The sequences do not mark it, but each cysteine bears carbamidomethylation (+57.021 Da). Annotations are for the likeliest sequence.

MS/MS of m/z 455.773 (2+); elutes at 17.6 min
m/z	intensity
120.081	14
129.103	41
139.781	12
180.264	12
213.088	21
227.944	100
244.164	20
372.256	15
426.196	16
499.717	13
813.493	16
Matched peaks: 244.164: y2 +PK | 372.256: y3 +K | 813.493: y7 | 213.088: b2 +PD | 426.196: b4 +VN | 129.103: y1-H2O
Top candidate: PDVNIKPK (secure, 99%)
Modified residues: none
Theoretical neutral mass: 909.5284 Da
Explained intensity: 46%
Bond coverage: 5 of 7
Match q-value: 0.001
Protein: Arylacetamide deacetylase (LOC101706048, G5C109)
Protein positions: 206-213
Stretches of unproven order: V3-N4, P7-K8

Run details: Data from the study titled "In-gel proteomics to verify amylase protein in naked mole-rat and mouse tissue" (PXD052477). Organisms in this study: Mus musculus and Heterocephalus glaber. Sample details: extract: in-gel tryptic digest. Peptides were produced with trypsin as the protease. Recorded with HCD fragmentation (instrument: Orbitrap Exploris 480).